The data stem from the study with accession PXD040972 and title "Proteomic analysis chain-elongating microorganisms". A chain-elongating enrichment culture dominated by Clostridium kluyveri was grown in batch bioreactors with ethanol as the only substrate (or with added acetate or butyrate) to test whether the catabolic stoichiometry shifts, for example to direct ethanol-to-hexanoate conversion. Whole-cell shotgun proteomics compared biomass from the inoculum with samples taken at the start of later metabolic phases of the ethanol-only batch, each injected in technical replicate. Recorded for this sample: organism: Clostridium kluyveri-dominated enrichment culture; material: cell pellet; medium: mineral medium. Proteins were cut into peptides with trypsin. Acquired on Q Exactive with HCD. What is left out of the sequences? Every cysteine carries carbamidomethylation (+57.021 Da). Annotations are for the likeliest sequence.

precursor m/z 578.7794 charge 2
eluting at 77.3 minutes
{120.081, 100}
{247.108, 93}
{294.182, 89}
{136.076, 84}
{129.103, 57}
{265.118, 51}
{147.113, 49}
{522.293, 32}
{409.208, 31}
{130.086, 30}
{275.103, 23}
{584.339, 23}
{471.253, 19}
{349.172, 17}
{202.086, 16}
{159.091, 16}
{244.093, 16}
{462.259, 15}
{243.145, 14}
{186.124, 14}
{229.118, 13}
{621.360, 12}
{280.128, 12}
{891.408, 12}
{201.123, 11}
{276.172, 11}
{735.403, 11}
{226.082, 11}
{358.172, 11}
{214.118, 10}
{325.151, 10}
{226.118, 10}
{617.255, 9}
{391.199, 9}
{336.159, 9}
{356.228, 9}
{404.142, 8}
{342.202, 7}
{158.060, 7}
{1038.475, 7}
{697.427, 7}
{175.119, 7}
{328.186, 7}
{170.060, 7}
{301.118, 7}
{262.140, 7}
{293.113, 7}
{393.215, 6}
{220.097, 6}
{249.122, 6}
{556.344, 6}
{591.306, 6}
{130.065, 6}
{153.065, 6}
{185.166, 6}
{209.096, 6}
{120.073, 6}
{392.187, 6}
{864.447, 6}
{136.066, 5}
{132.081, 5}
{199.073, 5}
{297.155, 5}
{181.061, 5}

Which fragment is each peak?
147.113 (y_1), 294.182 (y_2), 409.208 (y_3), 522.293 (y_4), 621.360 (y_5), 735.403 (y_6), 864.447 (y_7), 293.113 (b_2), 129.103 (y_1-H2O), 130.086 (y_1-NH3), 276.172 (y_2-H2O), 391.199 (y_3-H2O), 275.103 (b_2-H2O), 404.142 (b_3-H2O), 617.255 (b_5-H2O), 265.118 (a_2), 186.124 (internal NV-CO), 201.123 (internal LD-CO), 214.118 (internal NV), 226.082 (internal EN-H2O), 229.118 (internal LD), 244.093 (internal EN), 328.186 (internal VLD), 120.081 (imm(F)), 136.076 (imm(Y))

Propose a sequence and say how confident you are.
EYENVLDFK 0.99
Likely interfering peptide: NKDIIIFGNEELSDK/3 at m/z 578.97, with 243.145 (b_2), 262.140 (y_2), 349.172 (y_3), 358.172 (b_3), 462.259 (y_4), 471.253 (b_4), 584.339 (b_5), 697.427 (b_6), 891.408 (y_8), 1038.475 (y_9)